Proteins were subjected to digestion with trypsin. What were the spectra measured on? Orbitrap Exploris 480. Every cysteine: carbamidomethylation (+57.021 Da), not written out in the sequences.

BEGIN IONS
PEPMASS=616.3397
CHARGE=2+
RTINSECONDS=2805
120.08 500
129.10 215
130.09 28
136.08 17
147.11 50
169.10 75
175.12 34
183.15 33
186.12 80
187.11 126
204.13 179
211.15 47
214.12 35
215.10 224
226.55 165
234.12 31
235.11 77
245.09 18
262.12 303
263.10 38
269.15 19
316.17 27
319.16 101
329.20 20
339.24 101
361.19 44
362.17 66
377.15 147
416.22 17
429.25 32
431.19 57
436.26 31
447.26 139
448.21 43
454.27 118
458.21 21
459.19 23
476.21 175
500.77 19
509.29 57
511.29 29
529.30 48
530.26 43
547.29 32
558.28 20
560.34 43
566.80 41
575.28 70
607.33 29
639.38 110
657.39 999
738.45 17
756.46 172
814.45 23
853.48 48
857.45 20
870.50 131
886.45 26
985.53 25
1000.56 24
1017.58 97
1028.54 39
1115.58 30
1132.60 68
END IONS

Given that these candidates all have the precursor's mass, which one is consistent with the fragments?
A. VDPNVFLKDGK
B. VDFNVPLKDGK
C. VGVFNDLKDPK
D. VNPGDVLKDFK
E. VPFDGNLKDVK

Final answer: B, VDFNVPLKDGK.

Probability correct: 99%
Labelled peaks:
120.08  F immonium
129.10  y1-18
130.09  y1-17
147.11  y1
183.15  int. PL-28
186.12  y2-18
187.11  a2
204.13  y2
211.15  int. PL
214.12  int. NV
215.10  b2
234.12  int. FN-28
235.11  int. DF-28
262.12  int. FN
263.10  int. DF
319.16  y3
329.20  y6^2
339.24  int. PLK
361.19  int. FNV
362.17  b3
377.15  int. DFN
429.25  y4-18
447.26  y4
454.27  int. PLKD
458.21  b4-18
459.19  b4-17
476.21  b4
500.77  y9-17^2
509.29  y9^2
511.29  int. PLKDG
547.29  a5
560.34  y5
566.80  y10^2
575.28  b5
607.33  p-18^2
639.38  y6-18
657.39  y6
738.45  y7-18
756.46  y7
853.48  y8-17
870.50  y8
1017.58  y9
1028.54  b9
1115.58  y10-17
1132.60  y10